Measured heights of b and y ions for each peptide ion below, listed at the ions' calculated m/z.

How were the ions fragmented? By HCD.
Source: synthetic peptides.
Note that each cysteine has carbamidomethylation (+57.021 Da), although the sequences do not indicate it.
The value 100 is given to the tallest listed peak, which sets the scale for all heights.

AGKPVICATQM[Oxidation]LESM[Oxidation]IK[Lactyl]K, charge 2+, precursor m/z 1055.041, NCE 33
147.113: 20 "y1"
257.161: 31 "b3"
347.229: 100 "y2"
354.214: 28 "b4"
453.282: 63 "b5"
460.313: 20 "y3"
566.366: 66 "b6"
607.348: 11 "y4"
694.380: 38 "y5"
823.423: 20 "y6"
936.507: 20 "y7"
1083.542: 5 "y8"
1211.601: 7 "y9"
1312.649: 18 "y10"
1383.686: 20 "y11"

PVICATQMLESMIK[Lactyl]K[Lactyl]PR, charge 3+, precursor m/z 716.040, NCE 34
175.119: 40 "y1"
197.128: 18 "b2"
272.172: 56 "y2"
310.213: 8 "b3"
336.706: 7 "y4++"
393.248: 9 "y5++"
472.288: 57 "y3"
672.404: 100 "y4"
785.488: 79 "y5"
916.528: 31 "y6"
1003.560: 64 "y7"
1132.603: 53 "y8"
1245.687: 11 "y9"
1376.728: 3 "y10"

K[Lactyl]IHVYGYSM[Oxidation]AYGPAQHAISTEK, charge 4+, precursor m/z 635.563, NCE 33
147.113: 23 "y1"
276.155: 11 "y2"
314.207: 16 "b2"
361.193: 7 "y10+++"
377.203: 8 "y3"
385.713: 4 "b6++"
393.211: 11 "y7++"
451.266: 33 "b3"
457.241: 2 "y8++"
464.235: 34 "y4"
467.245: 4 "b7++"
492.759: 5 "y9++"
510.761: 6 "b8++"
541.285: 62 "y10++"
550.335: 25 "b4"
569.796: 100 "y11++"
577.319: 17 "y5"
584.279: 5 "b9++"
631.298: 3 "b16+++"
648.356: 32 "y6"
651.328: 51 "y12++"
686.846: 38 "y13++"
713.398: 18 "b5"
721.682: 3 "b19+++"
760.364: 5 "y14++"
770.420: 45 "b6"
785.415: 42 "y7"
798.379: 4 "b21+++"
803.880: 4 "y15++"
913.474: 12 "y8"
933.483: 44 "b7"
984.511: 13 "y9"
1020.515: 19 "b8"
1081.564: 14 "y10"
1138.585: 22 "y11"
1167.550: 5 "b9"
1238.587: 9 "b10"
1301.648: 4 "y12"
1372.686: 2 "y13"

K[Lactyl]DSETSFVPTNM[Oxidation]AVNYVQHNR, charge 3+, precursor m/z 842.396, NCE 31
175.119: 83 "y1"
289.162: 18 "y2"
316.150: 67 "b2"
403.182: 53 "b3"
426.221: 39 "y3"
434.190: 8 "b7++"
465.731: 2 "y7++"
515.265: 10 "y8++"
554.279: 37 "y4"
624.301: 2 "y10++"
653.348: 14 "y5"
681.323: 7 "y11++"
720.305: 5 "b6"
731.846: 8 "y12++"
780.373: 100 "y13++"
816.411: 18 "y6"
829.907: 19 "y14++"
930.454: 44 "y7"
946.957: 4 "y16++"
966.441: 5 "b8"
997.481: 14 "y17++"
1029.522: 14 "y8"
1100.560: 18 "y9"
1105.518: 4 "y19++"
1247.595: 7 "y10"
1462.686: 5 "y12"
1559.738: 32 "y13"

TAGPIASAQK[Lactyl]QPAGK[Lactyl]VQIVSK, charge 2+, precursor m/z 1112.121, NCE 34
147.113: 11 "y1"
234.145: 14 "y2"
327.166: 8 "b4"
333.213: 15 "y3"
440.250: 11 "b5"
446.297: 8 "y4"
511.287: 15 "b6"
574.356: 19 "y5"
673.424: 16 "y6"
930.562: 8 "y8"
997.531: 9 "b10"
1098.652: 100 "y10"
1226.710: 12 "y11"
1426.826: 19 "y12"
1625.922: 13 "y14"
1783.991: 11 "y16"

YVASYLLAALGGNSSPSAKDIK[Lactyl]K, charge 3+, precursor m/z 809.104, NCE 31
147.113: 23 "y1"
263.139: 45 "b2"
334.176: 15 "b3"
347.229: 8 "y2"
421.208: 5 "b4"
460.313: 14 "y3"
479.782: 2 "y8++"
523.298: 1 "y9++"
575.340: 4 "y4"
623.836: 2 "y11++"
652.346: 6 "y12++"
680.857: 11 "y13++"
697.356: 1 "b6"
703.435: 1 "y5"
737.399: 27 "y14++"
772.918: 7 "y15++"
774.472: 3 "y6"
808.436: 100 "y16++"
810.440: 1 "b7"
861.504: 4 "y7"
864.978: 9 "y17++"
881.477: 3 "b8"
921.520: 21 "y18++"
952.514: 1 "b9"
958.557: 21 "y8"
983.499: 1 "b20++"
1003.052: 8 "y19++"
1045.589: 13 "y9"
1046.568: 12 "y20++"
1065.598: 1 "b10"
1082.086: 12 "y21++"
1132.621: 9 "y10"
1246.664: 3 "y11"
1303.685: 8 "y12"
1360.707: 19 "y13"
1473.791: 8 "y14"
1544.828: 5 "y15"
1615.865: 5 "y16"

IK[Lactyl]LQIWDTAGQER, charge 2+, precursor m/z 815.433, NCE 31
175.119: 98 "y1"
304.162: 34 "y2"
314.207: 100 "b2"
331.167: 4 "y6++"
427.292: 26 "b3"
432.220: 6 "y3"
489.242: 9 "y4"
538.262: 50 "y9++"
555.350: 12 "b4"
560.279: 12 "y5"
658.833: 1 "y11++"
661.326: 15 "y6"
668.434: 10 "b5"
728.378: 3 "b12++"
962.433: 29 "y8"
1075.517: 30 "y9"
1203.575: 11 "y10"
1316.659: 17 "y11"
1455.748: 1 "b12"
1516.775: 2 "y12"

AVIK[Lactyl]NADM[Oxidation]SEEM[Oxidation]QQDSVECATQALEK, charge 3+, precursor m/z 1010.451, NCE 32
147.113: 69 "y1"
171.113: 66 "b2"
276.155: 88 "y2"
284.197: 45 "b3"
345.195: 1 "y6++"
389.239: 94 "y3"
460.277: 100 "y4"
484.313: 70 "b4"
509.747: 6 "b9++"
574.269: 5 "b10++"
588.335: 51 "y5"
598.356: 41 "b5"
638.790: 21 "b11++"
669.393: 59 "b6"
675.814: 1 "y12++"
689.383: 90 "y6"
712.308: 12 "b12++"
760.420: 68 "y7"
776.337: 13 "b13++"
784.420: 25 "b7"
840.366: 19 "b14++"
897.880: 12 "b15++"
931.455: 42 "b8"
941.396: 20 "b16++"
1018.487: 6 "b9"
1049.949: 2 "y18++"
1055.451: 6 "b18++"
1147.530: 25 "b10"
1276.573: 55 "b11"
1285.538: 4 "b22++"
1321.057: 3 "b23++"
1423.608: 11 "b12"
1551.667: 16 "b13"
1679.725: 4 "b14"
1794.752: 1 "b15"
1881.784: 1 "b16"